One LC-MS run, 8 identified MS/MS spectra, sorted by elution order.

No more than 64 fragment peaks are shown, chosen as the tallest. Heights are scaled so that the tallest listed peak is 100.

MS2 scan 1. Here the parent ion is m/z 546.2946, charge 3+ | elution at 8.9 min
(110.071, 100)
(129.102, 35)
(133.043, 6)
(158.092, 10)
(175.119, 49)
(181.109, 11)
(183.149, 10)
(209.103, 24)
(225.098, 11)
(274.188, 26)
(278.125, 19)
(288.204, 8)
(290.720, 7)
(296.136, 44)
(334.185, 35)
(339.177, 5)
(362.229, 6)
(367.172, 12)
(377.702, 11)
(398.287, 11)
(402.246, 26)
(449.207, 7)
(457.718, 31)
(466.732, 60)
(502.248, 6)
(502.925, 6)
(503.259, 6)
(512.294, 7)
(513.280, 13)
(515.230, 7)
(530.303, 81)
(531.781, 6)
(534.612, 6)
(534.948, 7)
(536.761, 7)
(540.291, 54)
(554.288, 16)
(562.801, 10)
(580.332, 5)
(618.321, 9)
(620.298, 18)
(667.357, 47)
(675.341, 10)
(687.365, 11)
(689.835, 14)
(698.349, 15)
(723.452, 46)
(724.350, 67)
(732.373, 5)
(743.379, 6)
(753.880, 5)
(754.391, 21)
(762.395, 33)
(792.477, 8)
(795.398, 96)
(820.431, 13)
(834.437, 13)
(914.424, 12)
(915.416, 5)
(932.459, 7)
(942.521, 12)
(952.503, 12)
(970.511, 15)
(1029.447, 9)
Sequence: IKRPIDC[Carbamidomethyl]SHQNLR
Estimated confidence: 0.99
Chemical formula: C68H117N25O20S
Precursor error: -0.5 ppm
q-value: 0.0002
Precursor neutral mass: 1635.862 Da
Order not fixed by the main ion series: P4-I5
Peak annotations: 110.071 -> H immonium; 530.303 -> y4; 540.291 -> precursor-H2O³⁺; 175.119 -> y1; 667.357 -> y5; 723.452 -> b6; 334.185 -> y5²⁺; 762.395 -> y12²⁺; 457.718 -> y7²⁺; 402.246 -> y3; 754.391 -> y6; 620.298 -> y10²⁺; 554.288 -> b9²⁺; 970.511 -> b8; 698.349 -> y11²⁺; 689.835 -> y11-NH3²⁺; 513.280 -> y4-NH3; 914.424 -> y7; 942.521 -> a8; 952.503 -> b8-H2O; 398.287 -> b3; 225.098 -> internal SH; 377.702 -> y6²⁺; 675.341 -> b11²⁺; 158.092 -> y1-NH3; 618.321 -> b10²⁺; 1029.447 -> y8; 288.204 -> y2; 449.207 -> y7-NH3²⁺; 515.230 -> y8²⁺; 512.294 -> y4-H2O; 133.043 -> C(cam) immonium; 362.229 -> b6²⁺; 753.880 -> y12-NH3²⁺

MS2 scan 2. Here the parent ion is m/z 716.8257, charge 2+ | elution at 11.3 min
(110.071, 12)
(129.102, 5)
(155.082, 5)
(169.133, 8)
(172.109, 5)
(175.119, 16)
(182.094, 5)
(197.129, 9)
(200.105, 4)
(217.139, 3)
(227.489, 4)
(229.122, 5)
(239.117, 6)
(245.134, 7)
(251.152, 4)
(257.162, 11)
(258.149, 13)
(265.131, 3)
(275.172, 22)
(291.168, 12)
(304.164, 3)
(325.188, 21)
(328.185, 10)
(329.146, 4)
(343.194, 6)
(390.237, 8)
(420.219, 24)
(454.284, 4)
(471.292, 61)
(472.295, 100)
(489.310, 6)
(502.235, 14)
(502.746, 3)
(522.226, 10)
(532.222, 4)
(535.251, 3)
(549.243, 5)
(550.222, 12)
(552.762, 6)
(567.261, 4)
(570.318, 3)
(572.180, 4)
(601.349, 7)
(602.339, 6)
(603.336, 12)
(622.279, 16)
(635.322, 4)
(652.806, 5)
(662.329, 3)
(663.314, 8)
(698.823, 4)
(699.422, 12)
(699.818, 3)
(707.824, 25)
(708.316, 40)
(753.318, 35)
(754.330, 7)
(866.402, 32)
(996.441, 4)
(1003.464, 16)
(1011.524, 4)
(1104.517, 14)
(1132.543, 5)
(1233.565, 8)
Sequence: QAETHLMSDGTSR
Estimated confidence: 0.99
Chemical formula: C56H93N19O23S
Precursor error: -3.1 ppm
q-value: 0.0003
Precursor neutral mass: 1431.637 Da
Order not fixed by the main ion series: G10-S12
Peak annotations: 708.316 -> precursor-NH3²⁺; 753.318 -> y7; 866.402 -> y8; 707.824 -> precursor-H2O²⁺; 420.219 -> y4; 175.119 -> y1; 1003.464 -> y9; 622.279 -> y6; 502.235 -> y9²⁺; 1104.517 -> y10; 550.222 -> b5-NH3; 110.071 -> H immonium; 663.314 -> b6-NH3; 1233.565 -> y11; 245.134 -> internal LM; 552.762 -> y10²⁺; 652.806 -> y12²⁺; 182.094 -> b2-H2O; 172.109 -> a2; 549.243 -> b5-H2O; 200.105 -> b2; 567.261 -> b5; 251.152 -> internal HL; 329.146 -> b3; 217.139 -> internal LM-CO; 662.329 -> b6-H2O; 535.251 -> y5

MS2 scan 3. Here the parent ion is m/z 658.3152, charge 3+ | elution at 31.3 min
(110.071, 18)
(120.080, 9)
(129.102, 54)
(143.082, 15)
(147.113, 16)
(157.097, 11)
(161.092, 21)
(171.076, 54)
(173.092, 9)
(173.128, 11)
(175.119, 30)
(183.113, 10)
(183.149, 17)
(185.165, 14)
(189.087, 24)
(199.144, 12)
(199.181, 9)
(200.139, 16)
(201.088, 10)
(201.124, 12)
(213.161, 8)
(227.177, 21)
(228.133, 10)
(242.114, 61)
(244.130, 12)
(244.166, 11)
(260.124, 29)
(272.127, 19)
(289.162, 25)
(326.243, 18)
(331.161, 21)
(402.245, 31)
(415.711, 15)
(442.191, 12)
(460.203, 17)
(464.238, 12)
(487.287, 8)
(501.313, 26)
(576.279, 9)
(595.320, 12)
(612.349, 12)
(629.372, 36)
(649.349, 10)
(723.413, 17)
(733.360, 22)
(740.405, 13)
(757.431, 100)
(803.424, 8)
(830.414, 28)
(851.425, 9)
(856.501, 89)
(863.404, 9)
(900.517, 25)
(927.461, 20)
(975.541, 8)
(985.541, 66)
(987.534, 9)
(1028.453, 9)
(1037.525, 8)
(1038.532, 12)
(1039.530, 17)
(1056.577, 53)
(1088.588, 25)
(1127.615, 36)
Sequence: GVSTVFHC[Carbamidomethyl]ASPPPFNNNK
Estimated confidence: 0.90
Chemical formula: C87H129N25O26S
Precursor error: -1.2 ppm
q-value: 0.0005
Precursor neutral mass: 1971.924 Da
Order not fixed by the main ion series: G1-V2, T4-S10, P13-N17
Peak annotations: 129.102 -> a2; 830.414 -> y7; 733.360 -> y6; 927.461 -> y8; 110.071 -> H immonium; 147.113 -> y1; 415.711 -> y7²⁺; 464.238 -> y8²⁺; 244.130 -> b3; 157.097 -> b2; 1028.453 -> b10-H2O; 120.080 -> F immonium
Apparently also in the isolation window: STAAEVQQVLNR (2+, m/z 658.35): 175.119 -> y1; 189.087 -> b2; 260.124 -> b3; 289.162 -> y2; 331.161 -> b4; 402.245 -> y3; 460.203 -> b5; 501.313 -> y4; 629.372 -> y5; 757.431 -> y6; 856.501 -> y7; 985.541 -> y8; 1056.577 -> y9; 1127.615 -> y10

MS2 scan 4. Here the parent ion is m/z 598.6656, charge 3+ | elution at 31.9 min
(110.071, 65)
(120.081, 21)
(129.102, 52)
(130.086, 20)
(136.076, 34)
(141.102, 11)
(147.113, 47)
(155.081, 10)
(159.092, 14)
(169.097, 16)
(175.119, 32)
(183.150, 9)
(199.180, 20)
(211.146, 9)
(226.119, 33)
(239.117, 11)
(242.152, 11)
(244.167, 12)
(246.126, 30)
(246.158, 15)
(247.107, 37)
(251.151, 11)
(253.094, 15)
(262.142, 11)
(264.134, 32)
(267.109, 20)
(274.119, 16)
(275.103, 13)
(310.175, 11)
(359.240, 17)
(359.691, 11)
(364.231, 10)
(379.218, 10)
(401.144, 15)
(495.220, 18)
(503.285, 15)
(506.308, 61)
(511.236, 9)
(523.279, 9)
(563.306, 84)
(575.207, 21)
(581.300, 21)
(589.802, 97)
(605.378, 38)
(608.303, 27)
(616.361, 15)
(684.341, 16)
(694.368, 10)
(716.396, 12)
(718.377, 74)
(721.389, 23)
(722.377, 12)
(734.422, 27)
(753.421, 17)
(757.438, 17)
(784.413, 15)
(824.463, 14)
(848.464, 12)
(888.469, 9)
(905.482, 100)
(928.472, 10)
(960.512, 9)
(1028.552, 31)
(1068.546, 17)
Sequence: ILHDEILNKPMETLK
Estimated confidence: 0.99
Chemical formula: C80H136N20O24S
Precursor error: -0.4 ppm
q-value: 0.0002
Precursor neutral mass: 1792.975 Da
Order not fixed by the main ion series: D4-E5, N8-K9, P10-L14
Peak annotations: 718.377 -> y6; 110.071 -> H immonium; 129.102 -> y1-H2O; 147.113 -> y1; 608.303 -> b5; 721.389 -> b6; 199.180 -> a2; 130.086 -> y1-NH3; 495.220 -> internal LHDE; 784.413 -> y13²⁺; 359.691 -> y6²⁺; 364.231 -> b3; 960.512 -> y8

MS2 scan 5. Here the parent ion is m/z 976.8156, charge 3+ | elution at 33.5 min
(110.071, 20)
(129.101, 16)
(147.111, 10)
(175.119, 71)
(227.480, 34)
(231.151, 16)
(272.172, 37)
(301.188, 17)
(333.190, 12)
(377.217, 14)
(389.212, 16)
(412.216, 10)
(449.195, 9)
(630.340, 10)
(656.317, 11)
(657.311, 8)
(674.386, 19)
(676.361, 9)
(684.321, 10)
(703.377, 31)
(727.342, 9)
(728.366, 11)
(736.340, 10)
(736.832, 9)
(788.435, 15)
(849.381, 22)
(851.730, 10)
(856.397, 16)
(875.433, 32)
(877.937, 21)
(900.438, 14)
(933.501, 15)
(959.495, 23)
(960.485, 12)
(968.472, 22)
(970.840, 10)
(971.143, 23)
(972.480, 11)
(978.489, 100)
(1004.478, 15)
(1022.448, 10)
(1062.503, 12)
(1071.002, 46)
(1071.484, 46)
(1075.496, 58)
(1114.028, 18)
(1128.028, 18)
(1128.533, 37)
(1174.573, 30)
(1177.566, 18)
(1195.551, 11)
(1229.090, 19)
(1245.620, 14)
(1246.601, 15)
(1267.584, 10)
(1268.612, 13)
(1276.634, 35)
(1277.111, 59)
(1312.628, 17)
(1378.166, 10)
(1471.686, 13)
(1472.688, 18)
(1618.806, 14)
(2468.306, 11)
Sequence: KTFPTVNPSTGDVIC[Carbamidomethyl]HVAEGDKADVDR
Estimated confidence: 0.99
Chemical formula: C124H198N36O44S
Precursor error: +5.7 ppm
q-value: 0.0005
Precursor neutral mass: 2927.425 Da
Order not fixed by the main ion series: K1-T2, P4-V6, P8-D12, V13-I14, G20-D21, A23-D24, V25-D26
Peak annotations: 175.119 -> y1; 1075.496 -> y10; 1071.002 -> y20²⁺; 1128.533 -> y21²⁺ iso1; 875.433 -> y8; 703.377 -> y6; 1174.573 -> y11; 971.143 -> precursor-NH3³⁺; 877.937 -> b16²⁺; 110.071 -> H immonium; 674.386 -> b6; 1472.688 -> y13 iso1; 1128.028 -> y21²⁺; 1177.566 -> b22²⁺; 389.212 -> y3; 1004.478 -> y9; 788.435 -> b7; 377.217 -> b3; 1245.620 -> b12; 900.438 -> y25³⁺; 1471.686 -> y13; 1062.503 -> y20-NH3²⁺; 656.317 -> y12²⁺; 1267.584 -> y24-H2O²⁺; 736.340 -> y13²⁺; 727.342 -> y13-H2O²⁺

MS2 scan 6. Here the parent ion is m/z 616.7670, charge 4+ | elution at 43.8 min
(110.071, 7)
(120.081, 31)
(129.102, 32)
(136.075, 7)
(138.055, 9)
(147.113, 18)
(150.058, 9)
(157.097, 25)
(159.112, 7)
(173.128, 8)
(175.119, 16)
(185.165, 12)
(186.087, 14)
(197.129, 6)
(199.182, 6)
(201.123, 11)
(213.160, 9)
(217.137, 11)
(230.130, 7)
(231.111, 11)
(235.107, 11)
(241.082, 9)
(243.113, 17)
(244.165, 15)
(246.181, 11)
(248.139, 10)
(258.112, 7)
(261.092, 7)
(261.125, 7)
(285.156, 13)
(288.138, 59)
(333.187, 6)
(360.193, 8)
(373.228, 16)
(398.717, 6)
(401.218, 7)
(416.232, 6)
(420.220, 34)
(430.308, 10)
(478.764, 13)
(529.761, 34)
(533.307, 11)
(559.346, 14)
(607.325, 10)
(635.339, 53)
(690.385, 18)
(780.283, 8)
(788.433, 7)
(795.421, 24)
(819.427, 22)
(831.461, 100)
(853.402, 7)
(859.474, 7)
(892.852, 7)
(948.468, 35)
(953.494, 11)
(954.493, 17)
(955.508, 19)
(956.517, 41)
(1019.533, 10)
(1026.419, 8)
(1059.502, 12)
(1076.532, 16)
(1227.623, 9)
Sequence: AM[Oxidation]DFYDPERHDEFDFISGTR
Estimated confidence: 0.90
Chemical formula: C108H150N28O37S
Precursor error: -2.0 ppm
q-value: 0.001
Precursor neutral mass: 2463.039 Da
Order not fixed by the main ion series: A1-D6, P7-D14, G18-T19
Peak annotations: 420.220 -> y4; 120.081 -> F immonium; 175.119 -> y1; 533.307 -> y5; 892.852 -> b14²⁺; 853.402 -> y14²⁺; 136.075 -> Y immonium; 110.071 -> H immonium; 333.187 -> y3

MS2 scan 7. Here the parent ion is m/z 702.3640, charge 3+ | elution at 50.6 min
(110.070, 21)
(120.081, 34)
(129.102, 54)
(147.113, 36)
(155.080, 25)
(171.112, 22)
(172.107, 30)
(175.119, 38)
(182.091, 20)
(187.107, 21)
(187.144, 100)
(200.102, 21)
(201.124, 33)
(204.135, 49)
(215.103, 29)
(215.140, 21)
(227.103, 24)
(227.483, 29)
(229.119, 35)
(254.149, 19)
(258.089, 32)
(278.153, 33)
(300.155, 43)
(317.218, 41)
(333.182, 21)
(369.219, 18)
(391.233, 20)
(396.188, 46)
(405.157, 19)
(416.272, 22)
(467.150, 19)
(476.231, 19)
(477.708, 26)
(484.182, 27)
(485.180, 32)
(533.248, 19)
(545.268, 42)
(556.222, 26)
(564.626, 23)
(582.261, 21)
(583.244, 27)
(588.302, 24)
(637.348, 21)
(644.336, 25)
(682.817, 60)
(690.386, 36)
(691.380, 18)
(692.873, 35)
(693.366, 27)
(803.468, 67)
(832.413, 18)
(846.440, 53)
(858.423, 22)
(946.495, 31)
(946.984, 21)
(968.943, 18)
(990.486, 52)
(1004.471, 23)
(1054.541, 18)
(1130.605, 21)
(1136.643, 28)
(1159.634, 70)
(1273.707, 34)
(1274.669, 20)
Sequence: QAVDPC[Carbamidomethyl]FKPEFEQIVLGK
Estimated confidence: 0.90
Chemical formula: C96H149N23O28S
Precursor error: +1.8 ppm
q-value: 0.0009
Precursor neutral mass: 2104.070 Da
Order not fixed by the main ion series: Q1-A2, V3-D4, P5-K8, P9-V15
Peak annotations: 1159.634 -> y10; 129.102 -> y1-H2O; 846.440 -> y14²⁺; 204.135 -> y2; 396.188 -> b4-H2O; 317.218 -> y3; 147.113 -> y1; 120.081 -> F immonium; 172.107 -> a2; 200.102 -> b2; 187.107 -> y2-NH3; 182.091 -> b2-H2O; 405.157 -> internal PC[Carbamidomethyl]F

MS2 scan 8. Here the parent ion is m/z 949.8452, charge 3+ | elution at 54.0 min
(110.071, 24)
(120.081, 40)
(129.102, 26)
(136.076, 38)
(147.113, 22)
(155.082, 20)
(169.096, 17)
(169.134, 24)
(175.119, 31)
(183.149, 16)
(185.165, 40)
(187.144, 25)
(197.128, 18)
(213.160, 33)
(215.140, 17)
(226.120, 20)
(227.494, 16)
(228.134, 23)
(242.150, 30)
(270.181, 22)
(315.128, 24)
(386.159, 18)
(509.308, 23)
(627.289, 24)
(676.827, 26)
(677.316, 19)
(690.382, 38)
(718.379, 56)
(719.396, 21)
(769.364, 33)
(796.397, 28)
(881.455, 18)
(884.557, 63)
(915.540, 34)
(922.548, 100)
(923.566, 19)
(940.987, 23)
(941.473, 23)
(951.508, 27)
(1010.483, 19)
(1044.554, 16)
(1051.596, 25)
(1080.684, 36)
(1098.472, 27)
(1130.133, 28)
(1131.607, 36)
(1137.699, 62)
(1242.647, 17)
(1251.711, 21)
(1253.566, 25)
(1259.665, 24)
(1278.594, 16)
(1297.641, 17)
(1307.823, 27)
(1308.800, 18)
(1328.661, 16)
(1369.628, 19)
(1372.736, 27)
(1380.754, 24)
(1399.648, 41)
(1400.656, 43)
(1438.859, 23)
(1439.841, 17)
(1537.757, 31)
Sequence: IVGYFVSGC[Carbamidomethyl]DPTIMGIGPVPAISGALKK
Estimated confidence: 0.90
Chemical formula: C130H211N31O36S2
Precursor error: +2.2 ppm
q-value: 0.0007
Precursor neutral mass: 2846.514 Da
Order not fixed by the main ion series: I1-V2, Y4-I13, M14-I16, P18-V19, P20-K27
Peak annotations: 884.557 -> y9; 1137.699 -> y12; 185.165 -> a2; 120.081 -> F immonium; 136.076 -> Y immonium; 1080.684 -> y11; 213.160 -> b2; 242.150 -> internal GAL; 129.102 -> y1-H2O; 228.134 -> internal GIG; 1438.859 -> y15; 147.113 -> y1; 270.181 -> b3; 1278.594 -> b12-H2O

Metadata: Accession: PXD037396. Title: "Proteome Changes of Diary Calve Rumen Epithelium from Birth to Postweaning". Organism of origin: Bos taurus. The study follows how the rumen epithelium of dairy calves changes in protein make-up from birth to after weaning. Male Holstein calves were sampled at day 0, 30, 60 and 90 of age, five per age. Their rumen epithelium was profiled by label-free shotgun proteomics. Experimental condition: strain: Holstein; material: rumen epithelium. Digestion: trypsin. Instrument: Q Exactive HF (fragmentation by HCD).